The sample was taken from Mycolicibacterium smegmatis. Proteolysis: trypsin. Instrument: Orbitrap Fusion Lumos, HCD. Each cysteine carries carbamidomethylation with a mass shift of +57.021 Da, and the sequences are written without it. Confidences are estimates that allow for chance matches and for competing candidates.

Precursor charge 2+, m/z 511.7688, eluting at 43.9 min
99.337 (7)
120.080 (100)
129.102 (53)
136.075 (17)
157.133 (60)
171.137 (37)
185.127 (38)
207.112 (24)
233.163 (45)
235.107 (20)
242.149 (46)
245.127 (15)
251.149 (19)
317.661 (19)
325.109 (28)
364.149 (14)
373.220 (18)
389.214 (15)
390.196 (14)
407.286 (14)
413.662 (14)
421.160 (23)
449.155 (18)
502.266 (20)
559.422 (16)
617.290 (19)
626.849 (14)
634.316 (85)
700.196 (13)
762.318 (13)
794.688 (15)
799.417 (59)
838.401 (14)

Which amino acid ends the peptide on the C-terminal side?
Asparagine, written N.

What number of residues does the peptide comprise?
Residue count: 9.

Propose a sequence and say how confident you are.
ALGFPFKEN
Conf.: 0.98
Alternatives: none found

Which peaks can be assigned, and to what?
imm(F) 120.080 | a2 157.133 | b2 185.127 | b3 242.149 | internal FP 245.127 | y5^2+ 317.661 | internal PFK 373.220 | b4 389.214 | y3 390.196 | internal PFKE 502.266 | y5-17 617.290 | y5 634.316 | y7 838.401

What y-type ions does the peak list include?
y3, y5 and y7.